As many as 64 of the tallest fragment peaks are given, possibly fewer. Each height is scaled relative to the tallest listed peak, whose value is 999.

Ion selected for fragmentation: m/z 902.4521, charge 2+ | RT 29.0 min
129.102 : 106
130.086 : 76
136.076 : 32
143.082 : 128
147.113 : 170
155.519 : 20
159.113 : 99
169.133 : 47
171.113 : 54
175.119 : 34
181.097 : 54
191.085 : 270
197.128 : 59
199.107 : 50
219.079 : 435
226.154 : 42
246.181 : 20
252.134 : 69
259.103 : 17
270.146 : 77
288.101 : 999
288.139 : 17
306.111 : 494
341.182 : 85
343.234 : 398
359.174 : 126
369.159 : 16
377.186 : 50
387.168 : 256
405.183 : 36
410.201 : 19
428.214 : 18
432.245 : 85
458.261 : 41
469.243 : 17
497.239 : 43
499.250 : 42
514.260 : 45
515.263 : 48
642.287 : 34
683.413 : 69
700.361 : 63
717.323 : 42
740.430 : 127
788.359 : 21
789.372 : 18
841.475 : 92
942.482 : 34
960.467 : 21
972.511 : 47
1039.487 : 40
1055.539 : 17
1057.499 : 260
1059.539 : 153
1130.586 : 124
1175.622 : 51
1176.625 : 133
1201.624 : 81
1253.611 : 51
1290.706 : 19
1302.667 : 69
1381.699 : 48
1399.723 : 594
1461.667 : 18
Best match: SMSVPTAASMTGPKDPVK
How sure: 99%
Modifications: none | Elemental formula: C76H130N20O26S2 | Theoretical neutral mass: 1802.8907 Da | Backbone bonds with an ion: 15 of 17 | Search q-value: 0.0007 | From protein: Poly [ADP-ribose] polymerase (PCOR1329_LOCUS13593, A0ABN9QNU3) | Protein positions: 627-644 | Precursor neutral mass: 1802.890 Da | Residues the ladder does not order: S1-M2, P13-K14
What each peak is:
147.113 → y1
246.181 → y2
343.234 → y3
458.261 → y4
683.413 → y6
740.430 → y7
841.475 → y8
972.511 → y9
1059.539 → y10
1130.586 → y11
1201.624 → y12
1302.667 → y13
1399.723 → y14
700.361 → y14(2+)
219.079 → b2
306.111 → b3
405.183 → b4
1461.667 → b15
129.102 → y1-H2O
130.086 → y1-NH3
1381.699 → y14-H2O
288.101 → b3-H2O
387.168 → b4-H2O
191.085 → a2
377.186 → a4
143.082 → int(AA)
169.133 → int(VP-CO)
171.113 → int(PT-CO)
181.097 → int(PT-H2O)
197.128 → int(VP)
199.107 → int(PT)
226.154 → int(PK)
252.134 → int(PTA-H2O)
270.146 → int(PTA)
341.182 → int(PKD)
428.214 → int(PTAAS)

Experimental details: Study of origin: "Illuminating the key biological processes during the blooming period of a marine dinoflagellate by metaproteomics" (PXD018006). Species of origin: Prorocentrum donghaiense. Metaproteomic comparison of field-collected cells of the bloom-forming marine dinoflagellate Prorocentrum donghaiense at non-bloom, mid-bloom and late-bloom stages, asking how high biomass growth is sustained under low CO2 and inorganic nutrients. The deposited runs appear to be high-pH fractions of peptide samples. Recorded for this sample: material: cells (field phytoplankton); setting: coastal sea, dinoflagellate bloom area; extract: tryptic peptides, high-pH reversed-phase fraction. Peptides were generated by digestion with trypsin. Instrument used: Q Exactive HF. Fragmentation used: HCD.